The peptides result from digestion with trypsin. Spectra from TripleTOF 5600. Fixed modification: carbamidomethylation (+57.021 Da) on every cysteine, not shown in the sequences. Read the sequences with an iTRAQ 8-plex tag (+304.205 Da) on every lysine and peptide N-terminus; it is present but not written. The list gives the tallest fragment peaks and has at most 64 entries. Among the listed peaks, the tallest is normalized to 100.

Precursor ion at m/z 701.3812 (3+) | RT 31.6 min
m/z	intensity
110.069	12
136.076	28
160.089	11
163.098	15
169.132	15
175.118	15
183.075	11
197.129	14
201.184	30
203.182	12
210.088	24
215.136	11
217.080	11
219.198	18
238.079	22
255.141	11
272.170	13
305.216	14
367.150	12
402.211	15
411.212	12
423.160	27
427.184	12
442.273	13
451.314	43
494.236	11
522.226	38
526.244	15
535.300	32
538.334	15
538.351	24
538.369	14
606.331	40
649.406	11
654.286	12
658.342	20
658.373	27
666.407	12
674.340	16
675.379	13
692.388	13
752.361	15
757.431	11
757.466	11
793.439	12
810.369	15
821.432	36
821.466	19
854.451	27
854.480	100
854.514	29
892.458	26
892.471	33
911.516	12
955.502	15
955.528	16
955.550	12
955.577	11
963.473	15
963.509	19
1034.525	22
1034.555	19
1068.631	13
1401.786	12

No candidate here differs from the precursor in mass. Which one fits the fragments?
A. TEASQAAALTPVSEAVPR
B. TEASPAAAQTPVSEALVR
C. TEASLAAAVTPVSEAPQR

Best fit: A

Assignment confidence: confident, 99%
Fragment ions:
ion	m/z
y1	175.118
y2-NH3	255.141
y2	272.170
y4	442.273
b2	535.300
b3	606.331
y6	658.342
y7	757.431
a5	793.439
b5	821.432
y8	854.480
b6	892.471
y9	955.528
b7	963.509
b8	1034.555